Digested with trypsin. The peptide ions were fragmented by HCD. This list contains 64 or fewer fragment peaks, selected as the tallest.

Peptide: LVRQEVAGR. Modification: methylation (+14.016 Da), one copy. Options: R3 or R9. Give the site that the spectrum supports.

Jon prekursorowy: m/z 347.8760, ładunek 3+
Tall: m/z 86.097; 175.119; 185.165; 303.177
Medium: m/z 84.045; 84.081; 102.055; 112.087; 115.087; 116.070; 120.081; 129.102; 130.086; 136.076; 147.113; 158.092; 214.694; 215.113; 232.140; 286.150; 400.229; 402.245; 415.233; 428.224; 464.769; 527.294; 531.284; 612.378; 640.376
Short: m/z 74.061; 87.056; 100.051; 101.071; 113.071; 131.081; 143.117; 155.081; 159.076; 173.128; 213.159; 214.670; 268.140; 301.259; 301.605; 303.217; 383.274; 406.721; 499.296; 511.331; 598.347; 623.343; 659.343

The modified site is R3, giving LVR[Methyl]QEVAGR. y(1) at 175.119, y(3) at 303.177 and b(5) at 640.376 can be explained by R3 but not by R9.

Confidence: 90%
Annotation:
175.119	y(1) +R
232.140	y(2) +G
303.177	y(3) +A
402.245	y(4) +V
531.284	y(5) +E
659.343	y(6) +Q
415.233	y(7) 2+ +R[Methyl]
464.769	y(8) 2+ +V
213.159	b(2) +LV
383.274	b(3) +R[Methyl]
511.331	b(4) +Q
640.376	b(5) +E
158.092	y(1)-NH3
215.113	y(2)-NH3
286.150	y(3)-NH3
406.721	y(7)-NH3 2+
623.343	b(5)-NH3
185.165	a(2)
612.378	a(5)
428.224	int(R[Methyl]QE)
527.294	int(VR[Methyl]QE)
84.045	imm(E-H2O)
86.097	imm(L/I)
101.071	imm(Q)
102.055	imm(E)
112.087	imm(R-NH3)